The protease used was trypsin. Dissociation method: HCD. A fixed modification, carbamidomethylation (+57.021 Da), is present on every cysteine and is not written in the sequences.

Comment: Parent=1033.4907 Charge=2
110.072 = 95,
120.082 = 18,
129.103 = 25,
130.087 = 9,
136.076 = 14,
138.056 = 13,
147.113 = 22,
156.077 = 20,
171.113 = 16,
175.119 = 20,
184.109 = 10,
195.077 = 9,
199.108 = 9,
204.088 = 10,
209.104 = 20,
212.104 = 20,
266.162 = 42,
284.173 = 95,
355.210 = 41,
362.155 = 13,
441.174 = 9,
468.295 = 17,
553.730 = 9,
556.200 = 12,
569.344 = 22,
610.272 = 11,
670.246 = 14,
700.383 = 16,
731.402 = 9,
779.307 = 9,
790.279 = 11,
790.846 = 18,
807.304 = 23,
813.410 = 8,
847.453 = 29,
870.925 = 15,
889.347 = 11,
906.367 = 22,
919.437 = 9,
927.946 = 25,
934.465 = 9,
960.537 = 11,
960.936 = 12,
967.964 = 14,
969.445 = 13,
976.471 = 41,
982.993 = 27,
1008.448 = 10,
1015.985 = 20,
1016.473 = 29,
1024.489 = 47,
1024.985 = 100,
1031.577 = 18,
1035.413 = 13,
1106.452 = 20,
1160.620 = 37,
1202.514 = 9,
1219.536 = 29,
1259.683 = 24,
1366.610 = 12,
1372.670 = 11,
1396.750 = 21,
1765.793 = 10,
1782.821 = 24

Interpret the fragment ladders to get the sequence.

Precursor neutral mass is 2064.967 Da (m/z 1033.4907, charge state 2+).

y ions in order from the C-terminus, measured from water plus a proton (19.018):
y1 147.113: +128.095 = K
y2 284.173: +137.060 = H
y3 355.210: +71.037 = A
y4 468.295: +113.085 = L/I
y5 569.344: +101.049 = T
y6 700.383: +131.039 = M
y7 847.453: +147.070 = F
y8 960.537: +113.084 = L/I
y9 1031.577: +71.040 = A
y10 1160.620: +129.043 = E
y11 1259.683: +99.063 = V
y12 1396.750: +137.067 = H
The whole peptide (MH+) lies 669.22 above the last y ion, matching a gap, not read here

Here is the b series, read from the N-terminus and starting from a proton (1.007):
b2 212.104: +211.097 = a mass that would fit N + P
b4 441.174: +229.070 = a mass that would fit D + N
b6 670.246: +229.072 = a mass that would fit D + N
b7 807.304: +137.058 = H
b8 906.367: +99.063 = V
b9 1035.413: +129.046 = E
b10 1106.452: +71.039 = A
b11 1219.536: +113.084 = L/I
b12 1366.610: +147.074 = F
b(n) 1782.821: +416.211 = a gap, not read here
Taking water and the last b ion from MH+ leaves 265.14 = a mass that would fit H + K

Partial sequence: [gap 211.097][gap 229.070][gap 229.072]HVEALFMTLAHK. Any L could be I.

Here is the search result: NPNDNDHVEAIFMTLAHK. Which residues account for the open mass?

211.097 = NP (calculated 211.096)
229.070 = ND (calculated 229.070)
229.072 = ND (calculated 229.070)
Peptide mass: 2064.969 Da (calculated).

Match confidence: firm
Ions assigned: 1024.985 = parent-NH3++ | 284.173 = y2 | 110.072 = imm H | 1024.489 = parent-H2O++ | 266.162 = y2-H2O | 976.471 = y17++ | 355.210 = y3 | 1160.620 = y10 | 847.453 = y7 | 1219.536 = b11 | 129.103 = y1-H2O | 927.946 = y16++ | 1259.683 = y11 | 1782.821 = b16 | 807.304 = b7 | 569.344 = y5 | 906.367 = b8 | 147.113 = y1 | 1396.750 = y12 | 209.104 = internal AH | 1106.452 = b10 | 212.104 = b2 | 120.082 = imm F | 790.846 = b14-H2O++ | 1031.577 = y9 | 468.295 = y4 | 700.383 = y6 | 870.925 = y15++ | 967.964 = y17-NH3++ | 670.246 = b6 | 1035.413 = b9 | 1366.610 = b12 | 556.200 = internal PNDND | 889.347 = b8-NH3 | 610.272 = b11++ | 960.537 = y8 | 790.279 = b7-NH3 | 184.109 = a2 | 1765.793 = b16-NH3 | 130.087 = y1-NH3 | 441.174 = b4 | 919.437 = y16-NH3++ | 1202.514 = b11-NH3 | 553.730 = b10++ | 195.077 = b2-NH3 | 779.307 = a7 | 813.410 = y14++